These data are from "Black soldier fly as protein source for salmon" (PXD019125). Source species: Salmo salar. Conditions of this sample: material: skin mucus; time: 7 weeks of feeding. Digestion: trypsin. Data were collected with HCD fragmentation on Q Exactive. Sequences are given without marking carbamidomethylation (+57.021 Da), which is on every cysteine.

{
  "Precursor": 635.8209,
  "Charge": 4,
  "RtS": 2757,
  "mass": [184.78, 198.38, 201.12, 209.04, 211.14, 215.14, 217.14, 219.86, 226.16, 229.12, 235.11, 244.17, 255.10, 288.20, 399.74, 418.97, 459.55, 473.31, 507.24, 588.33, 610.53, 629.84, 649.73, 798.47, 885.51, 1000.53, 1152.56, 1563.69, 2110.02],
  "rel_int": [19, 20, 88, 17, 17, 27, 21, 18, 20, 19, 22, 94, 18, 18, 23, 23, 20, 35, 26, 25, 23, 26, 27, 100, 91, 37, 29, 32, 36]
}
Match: VEKFADDFSLMSGLDSPLDTKPK
Confidence: 0.90
Chemical formula: C113H178N26O38S
Theoretical neutral mass: 2539.2516 Da
Precursor mass error: +1.1 ppm
Explained intensity: 60%
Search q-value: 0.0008
Stretches of unproven order: V1-E2, K3-L10, M11-L14, P17-L18, T20-K21, P22-K23
Marked peaks:
| m/z | ion |
|---|---|
| 798.47 | y7 |
| 244.17 | y2 |
| 885.51 | y8 |
| 201.12 | a2 |
| 1000.53 | y9 |
| 473.31 | y4 |
| 1152.56 | b10 |
| 588.33 | y5 |
| 399.74 | y7(2+) |
| 235.11 | internal-FS |
| 229.12 | b2 |
| 211.14 | internal-PL |